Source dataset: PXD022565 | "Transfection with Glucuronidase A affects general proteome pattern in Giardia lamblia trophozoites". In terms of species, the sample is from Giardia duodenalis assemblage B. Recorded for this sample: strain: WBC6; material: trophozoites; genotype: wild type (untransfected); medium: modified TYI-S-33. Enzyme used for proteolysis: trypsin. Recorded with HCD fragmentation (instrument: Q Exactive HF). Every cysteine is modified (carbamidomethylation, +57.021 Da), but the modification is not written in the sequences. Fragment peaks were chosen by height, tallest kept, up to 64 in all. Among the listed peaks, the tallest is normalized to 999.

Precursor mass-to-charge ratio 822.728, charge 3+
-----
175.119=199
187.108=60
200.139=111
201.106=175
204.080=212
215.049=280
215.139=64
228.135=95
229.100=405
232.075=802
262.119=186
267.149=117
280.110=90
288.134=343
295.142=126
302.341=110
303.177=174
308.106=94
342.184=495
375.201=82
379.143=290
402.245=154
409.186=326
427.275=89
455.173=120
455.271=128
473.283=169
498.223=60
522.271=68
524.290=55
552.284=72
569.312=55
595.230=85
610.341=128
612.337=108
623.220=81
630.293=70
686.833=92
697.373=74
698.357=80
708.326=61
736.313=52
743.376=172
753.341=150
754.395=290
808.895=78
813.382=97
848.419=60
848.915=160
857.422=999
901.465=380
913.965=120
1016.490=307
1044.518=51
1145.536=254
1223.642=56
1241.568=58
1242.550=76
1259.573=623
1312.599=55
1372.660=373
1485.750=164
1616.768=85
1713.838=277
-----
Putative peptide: ACFFNLPMLLNEDFGSHAVQR [almost certain]
Modifications: only the fixed ones
Formula: C110H164N30O31S2
Intensity explained: 85%
Bond coverage: 18 of 20
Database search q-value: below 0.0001
Protein match: 105/110 kDa heat shock protein/ nucleotide-binding domain (QR46_3420, A0A132NRB3)
Residues: 62-82
Protein's organism: Giardia duodenalis
Measured neutral mass: 2465.162 Da
Marked peaks: y1 175.119, y2 303.177, y3 402.245, y4 473.283, y5 610.341, y6 697.373, y7 754.395, y8 901.465, y9 1016.490, y10 1145.536, y11 1259.573, y11(2+) 630.293, y12 1372.660, y12(2+) 686.833, y13 1485.750, y13(2+) 743.376, y14(2+) 808.895, y15 1713.838, y15(2+) 857.422, y16(2+) 913.965, y18(2+) 1044.518, b2 232.075, b3 379.143, b6 753.341, y4-H2O 455.271, y11-H2O 1241.568, y11-NH3 1242.550, y15-H2O(2+) 848.419, y15-NH3(2+) 848.915, b6-NH3 736.313, a2 204.080, int. NL-CO 200.139, int. PM-CO 201.106, int. NL 228.135, int. PM 229.100, int. FN 262.119, int. FF-CO 267.149, int. CF-CO 280.110, int. FF 295.142, int. CF 308.106, int. LPM 342.184, int. FNL 375.201, int. FFN 409.186, int. CFF 455.173, int. FFNL 522.271, int. PMLLN 569.312, int. PMLLNE 698.357